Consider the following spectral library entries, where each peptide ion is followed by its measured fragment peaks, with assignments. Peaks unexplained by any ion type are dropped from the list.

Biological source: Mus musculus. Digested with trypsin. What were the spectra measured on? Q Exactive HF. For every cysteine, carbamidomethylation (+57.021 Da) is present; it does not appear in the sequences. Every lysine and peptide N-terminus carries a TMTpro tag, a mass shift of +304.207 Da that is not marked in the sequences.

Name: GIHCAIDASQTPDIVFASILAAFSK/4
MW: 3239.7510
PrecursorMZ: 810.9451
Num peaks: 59
120.081 64 immonium F
159.076 3 internal-AS
173.129 4 internal-SI-28
185.092 3 internal-PD-28
185.128 6 internal-AI
191.118 6 internal-FA-28
201.123 6 internal-SI
213.087 37 internal-PD
219.113 7 internal-FA
219.149 6 internal-VF-28
230.114 3 internal-QT
247.144 6 internal-VF
288.134 25 internal-FAS-18
305.214 13 whole tag
306.144 4 internal-FAS
306.692 5 b3^2
314.134 6 internal-TPD
326.171 24 internal-PDI
386.708 13 b4^2
422.227 20 b5^2
425.239 12 internal-PDIV
427.218 4 internal-TPDI
451.320 62 y1
475.320 7 b2
478.769 12 b6^2
536.283 35 b7^2
538.352 77 y2
571.801 25 b8^2
606.312 14 b9-18^2
612.379 14 b3
615.317 15 b9^2
670.341 30 b10-18^2
679.347 31 b10^2
685.421 63 y3
720.865 44 b11-18^2
729.871 96 b11^2
756.458 40 y4
772.410 4 b4
826.905 7 b13-18^2
827.404 11 b13-17^2
827.495 31 y5
835.910 100 b13^2
843.446 8 b5
883.447 7 b14-18^2
892.452 57 b14^2
932.983 7 b15-18^2
940.579 17 y6
941.986 42 b15^2
956.530 13 b6
1015.519 4 b16^2
1071.558 15 b7
1085.551 12 b18-18^2
1142.595 13 b8
1211.612 3 b9-18
1229.628 6 b9
1339.675 3 b10-18
1357.686 7 b10
1440.723 7 b11-18
1458.734 12 b11
Assignment confidence: 0.99

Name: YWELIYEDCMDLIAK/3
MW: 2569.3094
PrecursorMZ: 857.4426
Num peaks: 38
136.076 45 immonium Y
159.092 8 immonium W
199.181 5 internal-LI-28
227.175 3 internal-LI
243.134 6 internal-EL
247.074 3 internal-MD
248.070 3 internal-DC-28
249.160 3 internal-IY-28
264.083 3 internal-CM-28
265.118 9 internal-YE-28
276.065 20 internal-DC
277.154 4 internal-IY
292.078 6 internal-CM
293.113 14 internal-YE
305.214 19 whole tag
387.096 12 internal-EDC-18
405.107 4 internal-EDC
407.105 20 internal-DCM
408.140 15 internal-YED
440.283 6 a1
451.320 65 y1
468.278 29 b1
522.132 8 internal-DCMD
522.357 96 y2
568.170 3 internal-YEDC
635.441 32 y3
654.359 14 b2
748.526 6 y4
755.405 6 a3
783.400 78 b3
863.552 6 y5
868.490 10 a4
896.484 100 b4
981.573 7 a5
1009.568 66 b5
1172.633 11 b6
1301.676 7 b7
1416.699 7 b8
Assignment confidence: 0.99

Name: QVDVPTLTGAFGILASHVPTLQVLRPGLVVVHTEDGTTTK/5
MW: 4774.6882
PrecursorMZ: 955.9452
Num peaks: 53
120.081 8 immonium F
171.113 5 internal-GI
181.097 11 internal-PT-18
199.108 8 internal-PT
209.140 8 internal-HV-28
225.098 11 internal-SH
230.113 3 internal-TGA
237.134 8 internal-HV
239.114 2 internal-HT
278.125 3 internal-ASH-18
284.197 4 internal-GIL
294.181 5 internal-PTL-18
296.135 11 internal-ASH
305.214 5 whole tag
312.191 2 internal-PTL
324.166 8 internal-SHV
333.155 2 internal-GAFG
395.204 7 internal-ASHV
409.219 4 internal-LASH
413.239 4 internal-PTLT
433.273 10 b1
451.320 20 y1
532.341 7 b2
541.298 4 internal-PTLTGA
552.368 16 y2
638.329 3 y9-18^2
647.335 6 y9^2
647.368 48 b3
653.416 17 y3
718.442 5 a4
746.438 100 b4
754.464 5 y4
811.485 23 y5
889.179 7 y22^3
922.202 2 y23^3
926.519 18 y6
929.517 3 y15^2
944.537 18 b6
1020.580 3 y26^3
1055.555 10 y7
1056.096 4 b18^2
1057.623 9 b7
1095.973 2 y28^3
1140.659 3 b8-18
1156.601 12 y8
1158.669 5 b8
1215.692 3 b9
1286.728 8 b10
1293.660 5 y9
1324.259 7 y22-18^2
1333.264 35 y22^2
1382.798 5 y23^2
1490.819 4 b12
Assignment confidence: 0.99